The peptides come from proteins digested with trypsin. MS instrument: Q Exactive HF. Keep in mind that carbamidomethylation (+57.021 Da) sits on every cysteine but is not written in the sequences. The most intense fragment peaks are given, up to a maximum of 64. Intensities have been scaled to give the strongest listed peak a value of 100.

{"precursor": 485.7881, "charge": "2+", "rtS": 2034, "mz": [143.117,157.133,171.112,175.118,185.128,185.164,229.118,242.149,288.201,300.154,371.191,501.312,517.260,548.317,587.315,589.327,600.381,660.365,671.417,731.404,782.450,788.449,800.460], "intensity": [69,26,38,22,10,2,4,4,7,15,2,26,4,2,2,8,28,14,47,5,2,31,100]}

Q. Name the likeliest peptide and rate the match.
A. AVEAVNVLR 99%

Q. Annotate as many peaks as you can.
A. 800.460 (y7); 143.117 (a2); 671.417 (y6); 171.112 (b2); 600.381 (y5); 501.312 (y4); 175.118 (y1); 300.154 (b3); 288.201 (y2); 229.118 (internal-VE); 371.191 (b4); 782.450 (y7-H2O)

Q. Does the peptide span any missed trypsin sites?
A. Zero.

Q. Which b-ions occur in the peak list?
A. b2, b3 and b4.